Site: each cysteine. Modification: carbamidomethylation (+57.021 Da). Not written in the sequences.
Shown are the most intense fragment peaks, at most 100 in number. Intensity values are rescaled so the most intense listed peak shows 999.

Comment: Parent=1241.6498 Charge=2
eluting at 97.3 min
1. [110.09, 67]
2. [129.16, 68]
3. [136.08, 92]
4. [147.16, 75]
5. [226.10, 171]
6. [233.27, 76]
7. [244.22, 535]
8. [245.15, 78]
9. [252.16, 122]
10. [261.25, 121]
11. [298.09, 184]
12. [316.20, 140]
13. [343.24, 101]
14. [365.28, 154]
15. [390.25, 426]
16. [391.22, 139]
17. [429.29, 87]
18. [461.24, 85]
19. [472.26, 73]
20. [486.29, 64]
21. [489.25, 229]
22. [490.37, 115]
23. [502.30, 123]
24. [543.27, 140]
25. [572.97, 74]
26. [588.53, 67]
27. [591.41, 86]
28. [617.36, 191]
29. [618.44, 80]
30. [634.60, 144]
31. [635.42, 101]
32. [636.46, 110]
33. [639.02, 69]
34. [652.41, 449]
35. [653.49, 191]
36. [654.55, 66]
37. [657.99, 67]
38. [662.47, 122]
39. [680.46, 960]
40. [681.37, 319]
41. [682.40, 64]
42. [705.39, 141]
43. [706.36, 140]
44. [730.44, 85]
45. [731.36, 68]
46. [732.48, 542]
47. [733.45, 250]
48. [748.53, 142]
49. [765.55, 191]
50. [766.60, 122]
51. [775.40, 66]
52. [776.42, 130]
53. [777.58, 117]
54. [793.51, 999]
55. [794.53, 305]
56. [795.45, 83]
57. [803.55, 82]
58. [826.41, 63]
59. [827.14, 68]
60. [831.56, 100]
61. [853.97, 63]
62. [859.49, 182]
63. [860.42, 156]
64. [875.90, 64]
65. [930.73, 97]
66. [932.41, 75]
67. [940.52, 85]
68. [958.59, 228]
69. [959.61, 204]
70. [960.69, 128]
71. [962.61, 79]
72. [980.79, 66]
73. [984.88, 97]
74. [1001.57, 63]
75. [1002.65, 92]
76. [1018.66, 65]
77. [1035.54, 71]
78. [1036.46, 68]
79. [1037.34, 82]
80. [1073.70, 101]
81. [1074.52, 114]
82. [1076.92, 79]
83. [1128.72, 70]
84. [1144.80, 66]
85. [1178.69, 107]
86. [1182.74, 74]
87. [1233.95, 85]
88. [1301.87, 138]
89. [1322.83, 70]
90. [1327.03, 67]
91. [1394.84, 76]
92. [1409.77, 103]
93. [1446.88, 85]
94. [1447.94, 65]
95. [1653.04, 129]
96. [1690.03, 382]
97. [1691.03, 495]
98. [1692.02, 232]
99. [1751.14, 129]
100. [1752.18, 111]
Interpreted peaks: 147.16 is y1 +K, 244.22 is y2 +P, 343.24 is y3 +V, 472.26 is y4 +E, 635.42 is y5 +Y, 732.48 is y6 +P, 831.56 is y7 +V, 1073.70 is y9 +IE, 1301.87 is y11 +LD, 1690.03 is y14 +PQY, 316.20 is b3 +DTV, 429.29 is b4 +I, 543.27 is b5 +N, 680.46 is b6 +H, 793.51 is b7 +I, 1018.66 is b9 +PQ, 591.41 is b10^2 +Y, 1409.77 is b12 +LD, 705.39 is b12^2, 129.16 is y1-18, 617.36 is y5-18, 1446.88 is y12-18, 662.47 is b6-18, 775.40 is b7-18, 776.42 is b7-17, 1001.57 is b9-17, 652.41 is a6, 765.55 is a7, 110.09 is Imm-H, 136.08 is Imm-Y, 618.44 is y5-18 M+1, 681.37 is b6 M+1, 733.45 is y6 M+1, 794.53 is b7 M+1, 1447.94 is y12-18 M+1, 1691.03 is y14 M+1
Candidate peptides:
1) DTVINHIPQYLDIEVPYEVPK	confident, 99%
Mods: none | Calculated mass: 2481.2791 Da | Precursor error: +2.4 ppm | Explained intensity: 52% | Protein's organism: Toxoplasma gondii | Measured neutral mass: 2481.285 Da

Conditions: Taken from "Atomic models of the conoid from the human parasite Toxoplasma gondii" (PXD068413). The specimen is from Toxoplasma gondii. The peptides come from proteins digested with trypsin. Acquired on Orbitrap Eclipse. Fragment tolerance: 0.5 m/z.